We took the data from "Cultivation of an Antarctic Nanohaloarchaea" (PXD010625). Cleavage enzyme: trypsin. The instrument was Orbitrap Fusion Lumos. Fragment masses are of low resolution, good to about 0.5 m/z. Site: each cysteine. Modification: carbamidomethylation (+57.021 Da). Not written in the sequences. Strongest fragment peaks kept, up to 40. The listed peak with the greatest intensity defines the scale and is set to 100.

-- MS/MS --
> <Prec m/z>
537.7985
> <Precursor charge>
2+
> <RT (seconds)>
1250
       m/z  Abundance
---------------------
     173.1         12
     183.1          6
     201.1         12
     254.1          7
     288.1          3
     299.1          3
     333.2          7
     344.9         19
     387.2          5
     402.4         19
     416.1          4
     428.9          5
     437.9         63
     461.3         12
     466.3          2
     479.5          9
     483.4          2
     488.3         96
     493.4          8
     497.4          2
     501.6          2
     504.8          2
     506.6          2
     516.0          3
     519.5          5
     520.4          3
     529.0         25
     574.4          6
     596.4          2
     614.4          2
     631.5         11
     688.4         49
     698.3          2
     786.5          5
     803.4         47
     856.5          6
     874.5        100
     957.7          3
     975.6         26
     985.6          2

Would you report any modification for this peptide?
Nope.

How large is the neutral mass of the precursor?
It comes to 1073.582 Da, via (m/z − 1.00728) × 2.

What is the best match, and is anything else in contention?
VTADGGLKTGR 0.99

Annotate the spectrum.
mz,ion
333.2,y3
461.3,y4
574.4,y5
631.5,y6
688.4,y7
344.9,y7++
803.4,y8
402.4,y8++
874.5,y9
437.9,y9++
975.6,y10
488.3,y10++
201.1,b2
387.2,b4
786.5,y8-NH3
856.5,y9-H2O
957.7,y10-H2O
479.5,y10-H2O++
183.1,b2-H2O
254.1,b3-H2O
596.4,b7-H2O
173.1,a2
529.0,precursor-H2O++

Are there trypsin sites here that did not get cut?
Uncut after K8; total 1.

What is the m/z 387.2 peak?
Ion b4 is the peak at m/z 387.2: the first 4 residues (VTAD), charge 1+.

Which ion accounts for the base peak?
The ion at m/z 874.5 is y9, corresponding to the last 9 residues (ADGGLKTGR), charge 1+.